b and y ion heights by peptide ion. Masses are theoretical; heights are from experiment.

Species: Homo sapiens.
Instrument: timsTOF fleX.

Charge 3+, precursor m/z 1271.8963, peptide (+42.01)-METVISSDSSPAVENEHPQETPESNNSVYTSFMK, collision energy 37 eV
BEGIN PEAKS
503.2170=42.46 (b4)
512.2537=71.68 (y4)
613.3014=43.41 (y5)
616.3011=44.34 (b5)
703.3331=58.50 (b6)
752.3428=100.00 (y13^2)
776.3647=61.33 (y6)
790.3651=60.40 (b7)
905.3921=61.33 (b8)
992.4241=24.52 (b9)
1048.4731=35.84 (y18^2)
1076.5081=26.42 (y9)
1079.4562=45.29 (b10)
1105.4813=11.32 (b20^2)
1112.9944=28.30 (y19^2)
1156.0051=48.12 (b21^2)
1234.5371=57.57 (y21^2)
1368.1163=38.67 (y24^2)
1369.5903=50.93 (b25^2)
END PEAKS

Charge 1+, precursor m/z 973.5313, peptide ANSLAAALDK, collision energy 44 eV
BEGIN PEAKS
273.1194=69.68 (b3)
375.2238=41.67 (y3)
446.2609=46.22 (y4)
457.2405=25.76 (b5)
517.2980=28.78 (y5)
528.2776=100.00 (b6)
588.3351=27.27 (y6)
599.3148=39.40 (b7)
701.4192=42.43 (y7)
712.3988=76.51 (b8)
788.4512=25.00 (y8)
827.4258=46.97 (b9)
902.4942=14.39 (y9)
END PEAKS

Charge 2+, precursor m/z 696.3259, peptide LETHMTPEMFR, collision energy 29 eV
BEGIN PEAKS
453.2278=100.00 (y3)
481.2405=97.80 (b4)
582.2704=72.51 (y4)
612.2810=97.80 (b5)
679.3232=74.71 (y5)
713.3287=49.44 (b6)
780.3709=87.89 (y6)
911.4114=78.03 (y7)
939.4241=68.12 (b8)
1048.4703=75.83 (y8)
1149.5179=46.14 (y9)
END PEAKS

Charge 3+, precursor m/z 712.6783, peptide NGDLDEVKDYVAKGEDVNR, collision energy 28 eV
BEGIN PEAKS
287.0986=83.64 (b3)
494.2645=85.60 (y9^2)
575.7962=64.40 (y10^2)
624.7908=100.00 (b11^2)
632.2998=37.50 (y5)
633.3097=83.64 (y11^2)
644.2522=73.10 (b6)
689.3213=80.76 (y6)
697.3572=75.00 (y12^2)
724.3568=63.48 (b13^2)
817.4163=35.57 (y7)
868.9261=61.52 (y15^2)
888.4534=13.46 (y8)
1011.4924=75.98 (y18^2)
1319.6113=25.00 (b12)
END PEAKS

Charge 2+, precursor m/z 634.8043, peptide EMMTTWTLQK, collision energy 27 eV
BEGIN PEAKS
261.0904=100.00 (b2)
388.2554=50.83 (y3)
392.1308=50.00 (b3)
489.3031=19.17 (y4)
594.2262=58.35 (b5)
675.3824=50.00 (y5)
776.4301=71.68 (y6)
780.3055=45.83 (b6)
877.4778=76.66 (y7)
1008.5183=36.67 (y8)
END PEAKS

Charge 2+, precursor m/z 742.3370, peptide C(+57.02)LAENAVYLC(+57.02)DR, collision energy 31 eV
BEGIN PEAKS
274.1220=35.64 (b2)
290.1459=57.42 (y2)
345.1591=48.51 (b3)
450.1765=58.40 (y3)
474.2017=48.51 (b4)
563.2606=94.04 (y4)
588.2446=77.25 (b5)
659.2817=100.00 (b6)
726.3239=79.20 (y5)
758.3502=59.42 (b7)
825.3923=78.22 (y6)
896.4294=61.38 (y7)
921.4135=35.64 (b8)
1010.4724=85.16 (y8)
1034.4976=74.27 (b9)
1139.5150=35.64 (y9)
1210.5521=56.45 (y10)
END PEAKS

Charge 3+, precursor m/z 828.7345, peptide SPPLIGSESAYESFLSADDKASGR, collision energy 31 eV
BEGIN PEAKS
282.1448=49.66 (b3)
395.2289=53.76 (b4)
453.7174=63.28 (y9^2)
508.3130=95.21 (b5)
518.3045=27.22 (y5)
565.3344=29.93 (b6)
583.7936=65.28 (y11^2)
627.3097=64.65 (y12^2)
633.3315=53.76 (y6)
781.4091=36.06 (b8)
808.8812=47.61 (y15^2)
819.3955=31.98 (y8)
852.3972=39.45 (y16^2)
868.4411=35.38 (b9)
906.4276=34.69 (y9)
916.9185=63.96 (y17^2)
960.4345=56.45 (y18^2)
988.9453=100.00 (y19^2)
1045.4873=51.71 (y20^2)
1102.0293=55.76 (y21^2)
1102.5415=57.13 (b11)
1127.0315=40.14 (b22^2)
1150.5557=88.43 (y22^2)
1166.5801=34.69 (y11)
END PEAKS

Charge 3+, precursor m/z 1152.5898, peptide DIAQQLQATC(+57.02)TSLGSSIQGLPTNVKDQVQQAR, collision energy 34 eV
BEGIN PEAKS
556.2726=57.13 (b5)
669.3566=49.44 (b6)
692.3706=81.30 (y12^2)
748.9126=70.31 (y13^2)
797.4152=60.45 (b7)
841.4526=52.73 (y15^2)
844.4272=58.25 (y7)
868.4523=34.06 (b8)
941.5107=100.00 (y17^2)
1129.5306=37.35 (b10)
1450.7484=52.73 (y27^2)
END PEAKS

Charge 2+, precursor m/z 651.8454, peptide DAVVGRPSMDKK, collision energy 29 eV
BEGIN PEAKS
598.3307=31.88 (b6)
705.3600=97.12 (y6)
913.4560=100.00 (b9)
1017.5510=30.44 (y9)
1028.4829=46.39 (b10)
1156.5779=59.42 (b11)
END PEAKS

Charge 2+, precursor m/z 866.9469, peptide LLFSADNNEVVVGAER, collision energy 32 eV
BEGIN PEAKS
227.1754=97.07 (b2)
374.2438=64.06 (b3)
375.1987=85.45 (y3)
432.2201=100.00 (y4)
461.2758=50.49 (b4)
531.2885=63.09 (y5)
532.3130=58.25 (b5)
630.3569=55.32 (y6)
647.3399=72.80 (b6)
729.4254=96.09 (y7)
761.3828=59.23 (b7)
858.4680=47.58 (y8)
875.4258=69.92 (b8)
972.5109=76.71 (y9)
1004.4683=26.22 (b9)
1086.5538=48.54 (y10)
1103.5367=9.71 (b10)
1201.5808=42.72 (y11)
1202.6052=40.77 (b11)
1272.6179=47.58 (y12)
1301.6736=13.59 (b12)
1358.6951=42.72 (b13)
1359.6499=18.44 (y13)
END PEAKS